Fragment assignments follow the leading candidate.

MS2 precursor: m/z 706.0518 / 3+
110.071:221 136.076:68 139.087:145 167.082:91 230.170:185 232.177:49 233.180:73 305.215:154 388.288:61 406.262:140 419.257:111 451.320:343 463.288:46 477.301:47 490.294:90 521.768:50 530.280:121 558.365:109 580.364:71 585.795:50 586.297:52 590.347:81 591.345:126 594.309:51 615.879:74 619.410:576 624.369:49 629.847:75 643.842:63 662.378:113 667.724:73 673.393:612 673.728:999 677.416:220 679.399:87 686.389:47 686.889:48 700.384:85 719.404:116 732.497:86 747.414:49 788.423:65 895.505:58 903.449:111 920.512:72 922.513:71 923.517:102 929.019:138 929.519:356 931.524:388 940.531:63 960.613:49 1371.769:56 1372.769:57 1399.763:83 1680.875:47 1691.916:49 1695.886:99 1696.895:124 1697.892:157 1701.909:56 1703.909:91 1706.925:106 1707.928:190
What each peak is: [(451.320, "y1"), (619.410, "y3"), (732.497, "y4"), (558.365, "y7(2+)"), (615.879, "y8(2+)"), (1697.892, "y13"), (419.257, "b1"), (490.294, "b2"), (591.345, "b3"), (662.378, "b4"), (719.404, "b5"), (1680.875, "y13-NH3"), (788.423, "b6-H3PO4"), (903.449, "b7-H3PO4"), (530.280, "b8-H3PO4(2+)"), (594.309, "b9-H3PO4(2+)"), (643.842, "b10-H3PO4(2+)"), (1399.763, "b11-H3PO4"), (673.393, "prec-H3PO4(3+)"), (305.215, "intact tag"), (673.728, "prec-H3PO4(3+) isotope")]
Sequence: (tmtpro)-NATAGS(ph)DRQVIPAK(tmtpro)
Certainty: 99%
Lower-ranked matches: none close
Elemental formula: C75[13C]14H153N22[15N]4O30P | Bond coverage: 10 of 13 | Protein match: ARL14 effector protein (ARL14EP, Q8N8R7) | Position in protein: 178-191 | Protein's organism: Homo sapiens | Precursor neutral mass: 2115.134 Da | Order not shown by the fragments: R8-V10, P12-A13

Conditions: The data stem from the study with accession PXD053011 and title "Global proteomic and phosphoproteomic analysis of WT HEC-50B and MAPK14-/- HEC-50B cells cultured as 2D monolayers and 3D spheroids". The sample originates from Homo sapiens. Sample conditions: strain: HEC-50B; material: cells; time: 12 days culture; extract: phosphopeptides (Fe-NTA enrichment); mixed conditions: wild type and MAPK14 knockout, 2D monolayer and 3D spheroid; fraction: 4. Peptides were produced with trypsin as the protease. Acquisition details: instrument Orbitrap Exploris 480, fragmentation HCD.